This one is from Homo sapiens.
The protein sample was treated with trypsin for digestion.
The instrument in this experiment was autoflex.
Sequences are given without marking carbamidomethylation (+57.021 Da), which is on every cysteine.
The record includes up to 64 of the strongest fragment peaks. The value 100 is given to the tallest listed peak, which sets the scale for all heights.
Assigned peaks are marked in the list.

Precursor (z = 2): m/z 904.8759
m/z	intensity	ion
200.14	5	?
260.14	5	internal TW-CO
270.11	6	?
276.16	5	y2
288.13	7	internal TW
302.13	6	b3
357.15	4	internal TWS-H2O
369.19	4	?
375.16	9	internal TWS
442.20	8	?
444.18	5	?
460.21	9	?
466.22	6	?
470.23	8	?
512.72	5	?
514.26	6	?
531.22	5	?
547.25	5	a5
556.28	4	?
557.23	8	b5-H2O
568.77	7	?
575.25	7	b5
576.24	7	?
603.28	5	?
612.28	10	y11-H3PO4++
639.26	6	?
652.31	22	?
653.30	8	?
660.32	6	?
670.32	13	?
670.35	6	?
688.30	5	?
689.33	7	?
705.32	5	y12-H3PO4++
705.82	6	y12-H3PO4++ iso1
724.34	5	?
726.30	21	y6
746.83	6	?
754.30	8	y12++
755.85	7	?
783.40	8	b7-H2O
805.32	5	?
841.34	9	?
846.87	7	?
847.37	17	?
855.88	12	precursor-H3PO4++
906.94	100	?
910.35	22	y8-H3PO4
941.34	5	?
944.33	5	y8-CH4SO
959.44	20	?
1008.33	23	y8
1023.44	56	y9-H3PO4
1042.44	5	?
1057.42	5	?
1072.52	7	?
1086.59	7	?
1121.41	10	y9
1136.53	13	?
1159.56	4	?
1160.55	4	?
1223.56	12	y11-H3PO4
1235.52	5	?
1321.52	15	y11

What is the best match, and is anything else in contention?
AETWSLLS[Phospho]DSTM[Oxidation]DTR (firm)

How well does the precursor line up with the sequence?
The computed m/z is 904.8741; the error is therefore +2.0 ppm.

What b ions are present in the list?
b3 and b5.

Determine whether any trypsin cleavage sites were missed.
Zero.